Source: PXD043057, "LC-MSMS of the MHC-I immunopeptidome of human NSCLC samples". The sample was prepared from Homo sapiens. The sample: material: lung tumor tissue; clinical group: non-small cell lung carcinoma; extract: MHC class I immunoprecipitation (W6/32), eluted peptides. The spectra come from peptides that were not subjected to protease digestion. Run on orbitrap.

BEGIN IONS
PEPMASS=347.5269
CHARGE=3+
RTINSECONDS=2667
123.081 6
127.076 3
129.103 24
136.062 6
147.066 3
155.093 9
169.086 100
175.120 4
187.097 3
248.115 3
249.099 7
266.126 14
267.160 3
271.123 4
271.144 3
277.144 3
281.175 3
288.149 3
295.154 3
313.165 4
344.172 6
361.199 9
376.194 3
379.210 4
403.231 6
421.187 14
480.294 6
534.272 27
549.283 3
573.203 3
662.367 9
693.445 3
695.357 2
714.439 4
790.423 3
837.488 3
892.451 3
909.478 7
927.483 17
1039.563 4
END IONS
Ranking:
1. HQLKMRDI: high
Modified residues: none
Elemental formula: C44H77N15O12S
Theoretical neutral mass: 1039.5597 Da
Mass error: -0.8 ppm
Matched intensity: 26%
Cleavages seen: 5 of 7
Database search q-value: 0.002
From protein: Protein phosphatase 1 regulatory subunit 21 (PPP1R21, Q6ZMI0)
Precursor neutral mass: 1039.559 Da
Explained peaks:
* 403.23 = y3
* 534.27 = y4
* 662.37 = y5
* 266.13 = b2
* 379.21 = b3
* 909.48 = b7
* 248.12 = b2-H2O
* 249.10 = b2-NH3
* 361.20 = b3-H2O
* 892.45 = b7-NH3